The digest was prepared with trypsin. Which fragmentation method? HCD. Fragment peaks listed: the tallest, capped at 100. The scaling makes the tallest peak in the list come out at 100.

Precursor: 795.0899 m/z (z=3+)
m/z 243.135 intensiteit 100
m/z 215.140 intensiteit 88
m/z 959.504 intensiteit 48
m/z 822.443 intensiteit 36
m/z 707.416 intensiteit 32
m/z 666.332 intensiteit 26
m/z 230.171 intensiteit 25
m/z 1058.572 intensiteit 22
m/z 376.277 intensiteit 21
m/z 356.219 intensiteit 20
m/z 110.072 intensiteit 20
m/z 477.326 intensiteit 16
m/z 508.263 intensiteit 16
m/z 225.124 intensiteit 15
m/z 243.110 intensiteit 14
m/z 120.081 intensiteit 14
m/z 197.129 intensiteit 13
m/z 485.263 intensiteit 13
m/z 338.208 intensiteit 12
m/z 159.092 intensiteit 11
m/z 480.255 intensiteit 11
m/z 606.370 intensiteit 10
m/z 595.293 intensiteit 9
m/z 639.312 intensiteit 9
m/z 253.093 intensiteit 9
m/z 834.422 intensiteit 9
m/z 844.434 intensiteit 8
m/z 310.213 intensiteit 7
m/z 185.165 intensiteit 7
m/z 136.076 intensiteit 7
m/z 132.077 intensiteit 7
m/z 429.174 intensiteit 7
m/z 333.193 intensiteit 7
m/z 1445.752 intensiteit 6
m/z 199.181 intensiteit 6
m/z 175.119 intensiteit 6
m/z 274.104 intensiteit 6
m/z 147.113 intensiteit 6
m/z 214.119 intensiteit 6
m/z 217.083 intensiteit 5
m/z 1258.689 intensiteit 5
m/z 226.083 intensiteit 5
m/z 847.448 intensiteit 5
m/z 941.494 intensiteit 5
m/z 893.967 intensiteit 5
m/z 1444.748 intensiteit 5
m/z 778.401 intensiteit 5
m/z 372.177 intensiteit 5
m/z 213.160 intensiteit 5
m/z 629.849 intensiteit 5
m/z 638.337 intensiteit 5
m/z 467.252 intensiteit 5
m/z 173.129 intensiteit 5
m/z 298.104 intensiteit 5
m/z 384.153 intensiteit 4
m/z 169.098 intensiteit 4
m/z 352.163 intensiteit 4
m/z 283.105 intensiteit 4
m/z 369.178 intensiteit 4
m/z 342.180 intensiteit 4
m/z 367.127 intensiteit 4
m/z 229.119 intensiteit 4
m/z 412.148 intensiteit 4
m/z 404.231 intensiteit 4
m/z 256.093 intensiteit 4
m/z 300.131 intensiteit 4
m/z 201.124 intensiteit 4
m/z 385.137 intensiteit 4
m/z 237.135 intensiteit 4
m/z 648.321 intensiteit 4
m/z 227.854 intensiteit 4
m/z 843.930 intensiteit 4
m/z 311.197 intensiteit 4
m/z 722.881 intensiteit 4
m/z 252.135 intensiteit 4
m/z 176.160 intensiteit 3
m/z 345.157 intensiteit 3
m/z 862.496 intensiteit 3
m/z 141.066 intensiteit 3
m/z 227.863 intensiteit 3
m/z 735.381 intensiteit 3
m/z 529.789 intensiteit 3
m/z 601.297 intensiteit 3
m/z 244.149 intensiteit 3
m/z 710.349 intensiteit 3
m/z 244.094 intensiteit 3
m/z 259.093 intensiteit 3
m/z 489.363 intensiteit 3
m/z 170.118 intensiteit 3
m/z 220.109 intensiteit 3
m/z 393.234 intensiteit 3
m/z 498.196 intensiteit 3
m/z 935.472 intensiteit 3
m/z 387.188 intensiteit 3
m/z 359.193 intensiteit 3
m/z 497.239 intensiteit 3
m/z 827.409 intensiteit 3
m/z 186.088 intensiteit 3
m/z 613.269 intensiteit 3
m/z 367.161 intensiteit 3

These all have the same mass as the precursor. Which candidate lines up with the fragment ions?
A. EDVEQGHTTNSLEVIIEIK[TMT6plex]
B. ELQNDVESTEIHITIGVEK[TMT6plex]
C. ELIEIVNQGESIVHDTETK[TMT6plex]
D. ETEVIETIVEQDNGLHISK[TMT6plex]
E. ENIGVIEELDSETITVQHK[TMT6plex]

Choose C, ELIEIVNQGESIVHDTETK[TMT6plex]. Series b and y, matched ions: 2 for A, 2 for B, 17 for C, 1 for D and 2 for E.

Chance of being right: 99%
Explained peaks: immonium H 110.07, int. SI-CO 173.13, int. IV-CO 185.17, int. QG 186.09, int. SI 201.12, int. IV 213.16, int. VN 214.12, a2+ 215.14, int. ES 217.08, b2-H2O+ 225.12, cleaved tag 230.17, int. VH 237.14, int. NQ 243.11, b2+ 243.14, int. HD 253.09, int. GES-H2O 256.09, int. GES 274.10, int. NQG 300.13, b3-H2O+ 338.21, int. VNQ 342.18, int. VHD 352.16, b3+ 356.22, y1+ 376.28, int. GESI 387.19, int. NQGE 429.17, b4-H2O+ 467.25, y2+ 477.33, y6++ 480.26, b4+ 485.26, y7++ 529.79, y3+ 606.37, y9++ 629.85, y4+ 707.42, y11++ 722.88, y12-NH3++ 778.40, y5+ 822.44, y13++ 843.93, y6-H2O+ 941.49, y6+ 959.50, y7+ 1058.57, y9+ 1258.69, y11+ 1444.75, y11+ iso1 1445.75